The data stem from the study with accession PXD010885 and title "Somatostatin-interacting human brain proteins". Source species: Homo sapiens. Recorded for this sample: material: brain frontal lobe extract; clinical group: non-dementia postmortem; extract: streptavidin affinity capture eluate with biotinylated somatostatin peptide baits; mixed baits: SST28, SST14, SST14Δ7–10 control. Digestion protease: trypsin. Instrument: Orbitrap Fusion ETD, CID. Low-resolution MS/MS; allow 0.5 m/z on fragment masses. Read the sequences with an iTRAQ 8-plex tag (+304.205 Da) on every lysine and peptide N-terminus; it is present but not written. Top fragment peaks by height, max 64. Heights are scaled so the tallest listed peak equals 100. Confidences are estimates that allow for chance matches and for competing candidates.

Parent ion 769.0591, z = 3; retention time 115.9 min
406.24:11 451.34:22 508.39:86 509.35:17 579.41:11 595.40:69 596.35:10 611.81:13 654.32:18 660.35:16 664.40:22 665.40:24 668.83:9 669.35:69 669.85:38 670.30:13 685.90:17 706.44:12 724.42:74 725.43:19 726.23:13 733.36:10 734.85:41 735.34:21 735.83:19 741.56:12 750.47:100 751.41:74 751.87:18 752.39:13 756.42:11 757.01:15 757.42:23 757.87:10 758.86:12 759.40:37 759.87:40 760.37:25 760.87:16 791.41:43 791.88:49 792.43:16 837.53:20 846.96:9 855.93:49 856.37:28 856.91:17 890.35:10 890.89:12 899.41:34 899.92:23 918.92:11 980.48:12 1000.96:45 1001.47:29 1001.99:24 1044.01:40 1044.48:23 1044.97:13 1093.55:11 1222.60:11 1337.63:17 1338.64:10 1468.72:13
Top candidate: TTTNEELEDMLESGK
Estimated confidence: very high
Modified residues: only the fixed ones
Molecular formula: C82[13C]14H161N23[15N]2O37S
Calculated mass: 2304.1616 Da
Matched intensity: 43%
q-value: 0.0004
Species: Homo sapiens
Neutral mass: 2304.155 Da
Order not shown by the fragments: T2-E6
Peak identities: 406.24 [b1]; 451.34 [y1]; 508.39 [y2]; 509.35 [y2 iso1]; 595.40 [y3]; 596.35 [y3 iso1]; 611.81 [b8^2+]; 660.35 [b9-H2O^2+]; 669.35 [b9^2+]; 706.44 [y4-H2O]; 724.42 [y4]; 725.43 [y4 iso1]; 734.85 [b10^2+]; 791.88 [b11^2+]; 837.53 [y5]; 846.96 [b12-H2O^2+]; 855.93 [b12^2+]; 899.41 [b13^2+]; 918.92 [b14-H2O^2+]; 980.48 [b6]; 1093.55 [b7]; 1222.60 [b8]; 1337.63 [b9]; 1338.64 [b9 iso1]; 1468.72 [b10]